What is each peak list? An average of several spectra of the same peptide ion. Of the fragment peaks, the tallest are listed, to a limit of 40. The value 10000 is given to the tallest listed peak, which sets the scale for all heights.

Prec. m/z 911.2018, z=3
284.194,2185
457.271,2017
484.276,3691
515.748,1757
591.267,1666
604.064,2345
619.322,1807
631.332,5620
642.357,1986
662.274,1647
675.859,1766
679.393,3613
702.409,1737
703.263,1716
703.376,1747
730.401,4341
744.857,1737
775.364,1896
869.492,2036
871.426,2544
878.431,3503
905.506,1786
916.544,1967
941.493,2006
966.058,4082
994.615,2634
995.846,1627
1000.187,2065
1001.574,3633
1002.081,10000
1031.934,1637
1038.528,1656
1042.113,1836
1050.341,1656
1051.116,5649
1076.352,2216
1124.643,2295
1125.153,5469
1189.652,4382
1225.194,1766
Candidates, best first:
  AVIAEFVATLLFVYVTLATVIGHKR: 90%
Share of listed intensity explained: 44%; Order taken from the database: A1-I3, A4-E5, T9-V13, Y14-T16, L17-R25
What each peak is: 284.194 [b_3], 484.276 [b_5], 631.332 [b_6], 679.393 [y_12++], 702.409 [a_7], 730.401 [b_7], 905.506 [precursor-NH3+++], 966.058 [y_17++], 994.615 [y_9], 1001.574 [y_18++], 1042.113 [y_19-H2O++], 1051.116 [y_19++], 1124.643 [y_20++], 1125.153 [y_20++ isotope]

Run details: Sample: Zea mays. Tandem mass spectra were obtained by CID.